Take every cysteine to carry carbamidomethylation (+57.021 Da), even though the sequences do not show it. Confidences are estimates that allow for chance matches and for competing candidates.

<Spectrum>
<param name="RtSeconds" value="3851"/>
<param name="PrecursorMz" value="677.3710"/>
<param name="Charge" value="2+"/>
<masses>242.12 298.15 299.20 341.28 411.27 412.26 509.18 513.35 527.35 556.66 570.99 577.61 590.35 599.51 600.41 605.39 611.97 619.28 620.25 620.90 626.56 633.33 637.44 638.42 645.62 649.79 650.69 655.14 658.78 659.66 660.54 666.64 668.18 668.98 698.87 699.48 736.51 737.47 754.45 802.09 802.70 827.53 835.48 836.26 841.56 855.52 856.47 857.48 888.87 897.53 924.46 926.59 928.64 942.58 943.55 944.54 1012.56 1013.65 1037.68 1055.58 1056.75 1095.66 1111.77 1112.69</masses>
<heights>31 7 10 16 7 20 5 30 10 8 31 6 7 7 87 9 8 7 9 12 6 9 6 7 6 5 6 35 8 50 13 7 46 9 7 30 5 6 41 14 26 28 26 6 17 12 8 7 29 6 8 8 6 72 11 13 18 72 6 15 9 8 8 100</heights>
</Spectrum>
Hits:
1. LQVADQVSTLNR[Label:13C(6)15N(4)] 0.99
PTMs: a heavy SILAC label on R12; Molecular formula: C50[13C]6H98N14[15N]4O20; Theoretical neutral mass: 1352.7287 Da; Error: -1.0 ppm; Matched intensity: 60%; Observed mass: 1352.727 Da
Fragment matches:
242.12  b2
299.20  y2
341.28  b3
412.26  y3 or b4
513.35  y4
527.35  b5
600.41  y5
620.90  y11²⁺
637.44  b6-H2O
638.42  b6-NH3
668.18  parent-H2O²⁺
699.48  y6
736.51  b7-H2O
737.47  b7-NH3
754.45  b7
827.53  y7
841.56  b8
942.58  y8
943.55  y8+i
1013.65  y9
1037.68  b10-H2O
1055.58  b10
1056.75  b10+i
1095.66  y10-NH3
1112.69  y10

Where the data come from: The material is from Staphylococcus aureus subsp. aureus str. Newman. For digestion, trypsin was used. Note that fragmentation was by CID. Fragment tolerance: 0.5 m/z.